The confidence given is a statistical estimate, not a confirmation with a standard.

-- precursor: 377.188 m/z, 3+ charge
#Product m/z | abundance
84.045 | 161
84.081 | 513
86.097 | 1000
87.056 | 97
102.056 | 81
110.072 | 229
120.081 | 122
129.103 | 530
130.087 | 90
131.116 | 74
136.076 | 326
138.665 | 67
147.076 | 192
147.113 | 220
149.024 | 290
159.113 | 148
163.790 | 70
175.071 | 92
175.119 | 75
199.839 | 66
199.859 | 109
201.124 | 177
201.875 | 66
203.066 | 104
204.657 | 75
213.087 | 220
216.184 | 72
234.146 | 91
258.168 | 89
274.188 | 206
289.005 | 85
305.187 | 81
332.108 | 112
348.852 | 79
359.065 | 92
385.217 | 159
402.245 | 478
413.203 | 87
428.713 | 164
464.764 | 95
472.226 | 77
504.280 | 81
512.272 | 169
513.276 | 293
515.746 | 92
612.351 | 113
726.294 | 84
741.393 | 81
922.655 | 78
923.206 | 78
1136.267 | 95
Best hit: VSSDEVHAASK - 99%
Modifications: none; Chemical formula: C46H76N14O19; Intensity explained: 37%; Backbone bonds with an ion: 9 of 10; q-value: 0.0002; Source protein: Beta-glucosidase (SAMN05444388_11731, A0A1M5VF66); Location: 281-291; Protein's organism: Flavobacterium johnsoniae; Order not shown by the fragments: H7-A8
Peak assignments: 84.045 immonium E-H2O | 84.081 immonium K-NH3 | 102.056 immonium E | 110.072 immonium H | 129.103 y1-H2O | 130.087 y1-NH3 | 147.113 y1 | 159.113 a2 | 234.146 y2 | 305.187 y3 | 332.108 internal SDE | 428.713 y8++ | 472.226 y9++ | 513.276 y5 | 515.746 y10++ | 612.351 y6 | 741.393 y7

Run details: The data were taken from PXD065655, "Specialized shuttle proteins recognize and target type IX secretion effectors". Taxonomy: Flavobacterium johnsoniae. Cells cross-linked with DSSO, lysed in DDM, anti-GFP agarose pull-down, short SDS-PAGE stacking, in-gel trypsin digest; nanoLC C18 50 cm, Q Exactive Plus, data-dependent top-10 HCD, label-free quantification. The sample: strain: CJ1827 (streptomycin-resistant derivative of ATCC 17061); material: cell lysate; medium: Casitone Yeast Extract (CYE); extract: anti-GFP co-immunoprecipitation after DSSO cross-linking. Proteolysis was carried out with trypsin. Instrument | Q Exactive Plus. Note that fragments of known charge are reported as if singly charged.